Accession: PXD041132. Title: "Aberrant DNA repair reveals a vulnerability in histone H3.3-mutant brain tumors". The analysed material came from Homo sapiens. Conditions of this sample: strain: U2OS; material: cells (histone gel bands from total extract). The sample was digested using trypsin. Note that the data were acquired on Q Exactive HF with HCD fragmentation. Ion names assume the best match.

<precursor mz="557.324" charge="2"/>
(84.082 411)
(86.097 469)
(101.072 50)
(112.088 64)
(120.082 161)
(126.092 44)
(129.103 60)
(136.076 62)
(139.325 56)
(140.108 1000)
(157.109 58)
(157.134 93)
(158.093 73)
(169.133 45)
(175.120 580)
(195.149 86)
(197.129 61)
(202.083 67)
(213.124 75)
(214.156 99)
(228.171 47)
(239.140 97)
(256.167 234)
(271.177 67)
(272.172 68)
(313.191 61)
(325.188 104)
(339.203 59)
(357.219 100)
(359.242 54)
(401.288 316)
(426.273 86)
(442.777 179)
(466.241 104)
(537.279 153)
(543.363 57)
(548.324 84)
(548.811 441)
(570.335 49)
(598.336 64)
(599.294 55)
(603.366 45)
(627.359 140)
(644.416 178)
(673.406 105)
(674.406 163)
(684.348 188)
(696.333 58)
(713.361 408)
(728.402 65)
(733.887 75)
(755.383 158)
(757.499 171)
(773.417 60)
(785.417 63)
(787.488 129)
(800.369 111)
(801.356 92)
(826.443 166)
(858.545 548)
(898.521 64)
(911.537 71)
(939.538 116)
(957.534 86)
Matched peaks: y1 at 175.120, y3 at 401.288, y7 at 773.417, y8 at 957.534, b5 at 598.336, b6 at 713.361, b7 at 826.443, b8 at 939.538, y1-H2O at 157.109, y1-NH3 at 158.093, y2-NH3 at 271.177, b6-NH3 at 696.333, a5 at 570.335, a8 at 911.537, p-H2O++ at 548.324, p-NH3++ at 548.811, immonium L/I at 86.097, immonium R-NH3 at 112.088
ID: RK[Propionyl]GAEDLLR - 0.90
Chemical formula: C47H84N16O15 | Theoretical neutral mass: 1112.6302 Da | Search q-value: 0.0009 | Taxon: Homo sapiens